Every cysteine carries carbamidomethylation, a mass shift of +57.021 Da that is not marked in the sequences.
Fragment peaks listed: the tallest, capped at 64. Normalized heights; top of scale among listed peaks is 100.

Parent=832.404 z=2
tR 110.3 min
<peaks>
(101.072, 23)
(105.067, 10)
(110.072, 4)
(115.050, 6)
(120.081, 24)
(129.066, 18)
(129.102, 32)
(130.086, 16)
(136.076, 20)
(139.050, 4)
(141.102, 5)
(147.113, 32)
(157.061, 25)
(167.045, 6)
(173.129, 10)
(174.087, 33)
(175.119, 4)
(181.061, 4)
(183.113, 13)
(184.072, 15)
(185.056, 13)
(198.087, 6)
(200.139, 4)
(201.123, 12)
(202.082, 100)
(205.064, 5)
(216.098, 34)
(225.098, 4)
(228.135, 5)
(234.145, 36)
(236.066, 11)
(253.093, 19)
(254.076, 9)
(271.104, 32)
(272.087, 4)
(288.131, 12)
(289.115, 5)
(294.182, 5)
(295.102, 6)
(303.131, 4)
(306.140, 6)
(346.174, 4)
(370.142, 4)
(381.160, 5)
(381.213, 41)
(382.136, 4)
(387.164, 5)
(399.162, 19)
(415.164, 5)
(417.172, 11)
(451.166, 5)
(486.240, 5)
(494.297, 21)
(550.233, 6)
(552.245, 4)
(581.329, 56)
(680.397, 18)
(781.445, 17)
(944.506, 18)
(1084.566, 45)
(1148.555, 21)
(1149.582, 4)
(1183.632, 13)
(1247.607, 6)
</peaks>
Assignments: b(2) at 202.082, y(5) at 581.329, y(10)-CH4SO at 1084.566, y(3) at 381.213, y(2) at 234.145, int SQ at 216.098, a(2) at 174.087, y(1) at 147.113, b(3)-H2O at 271.104, y(1)-H2O at 129.102, immonium F at 120.081, immonium Q at 101.072, y(10) at 1148.555, y(4) at 494.297, immonium Y at 136.076, b(4)-H2O at 399.162, y(6) at 680.397, y(8) at 944.506, y(7) at 781.445, y(1)-NH3 at 130.086, b(2)-H2O at 184.072, y(11)-CH4SO at 1183.632, b(2)-NH3 at 185.056, int TV-H2O at 183.113, int TV at 201.123, b(4) at 417.172, int TV-CO at 173.129, int SQ-H2O at 198.087, b(3) at 289.115, int GM[Oxidation] at 205.064, int QV at 228.135, b(3)-NH3 at 272.087, int SSQ at 303.131, int QV-CO at 200.139
Suggested sequence: NSSQVGM[Oxidation]YTVSLFSK
Chance of being right: 0.99
Lower-ranked matches: none found
Calculated monoisotopic mass: 1662.7923 Da
Explained intensity: 78%
Bonds covered: 12 of 14
Source protein: Cytoplasmic tyrosine-protein kinase BMX (BMX, P51813)
Order not shown by the fragments: N1-S2, G6-M7

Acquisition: Sample organism: Homo sapiens. Sample details: strain: primary human umbilical vein endothelial cells (HUVEC); material: cells; extract: nuclear protein fraction; treatment: untreated control; method: Q Exactive, data-dependent label-free. Peptides were produced with trypsin as the protease. Acquired with HCD fragmentation.